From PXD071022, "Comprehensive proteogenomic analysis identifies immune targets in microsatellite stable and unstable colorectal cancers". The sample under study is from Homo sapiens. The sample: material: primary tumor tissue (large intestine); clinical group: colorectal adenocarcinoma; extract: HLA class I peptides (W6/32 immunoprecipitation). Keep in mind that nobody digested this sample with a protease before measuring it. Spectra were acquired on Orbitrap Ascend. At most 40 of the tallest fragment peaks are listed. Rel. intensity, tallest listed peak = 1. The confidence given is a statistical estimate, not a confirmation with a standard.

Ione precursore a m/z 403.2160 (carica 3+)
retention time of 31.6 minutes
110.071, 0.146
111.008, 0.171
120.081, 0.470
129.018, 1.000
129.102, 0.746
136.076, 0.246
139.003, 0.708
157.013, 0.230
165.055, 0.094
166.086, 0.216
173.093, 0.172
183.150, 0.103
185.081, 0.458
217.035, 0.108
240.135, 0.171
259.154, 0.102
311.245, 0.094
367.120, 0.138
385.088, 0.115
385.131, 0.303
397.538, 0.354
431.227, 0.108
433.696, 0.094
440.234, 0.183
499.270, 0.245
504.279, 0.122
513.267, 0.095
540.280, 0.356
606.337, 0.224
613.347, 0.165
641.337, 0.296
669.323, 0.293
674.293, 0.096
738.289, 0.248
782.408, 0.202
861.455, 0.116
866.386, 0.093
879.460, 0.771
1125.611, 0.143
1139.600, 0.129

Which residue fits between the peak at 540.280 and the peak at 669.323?
They sit 129.043 apart, and that matches glutamate (E) (residue mass 129.043).

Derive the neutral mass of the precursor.
1206.626 Da; that is (m/z − 1.00728) times 3.

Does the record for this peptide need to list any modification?
No, there is none to report.

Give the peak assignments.
879.460: y7
540.280: y4
397.538: precursor-NH3(3+)
669.323: y5
136.076: imm(Y)
782.408: y6
440.234: y7(2+)
173.093: a2
504.279: y8(2+)
861.455: y7-H2O
431.227: y7-H2O(2+)

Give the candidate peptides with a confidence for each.
AEKPLETRTY
Assignment confidence: high
Other candidates: nothing close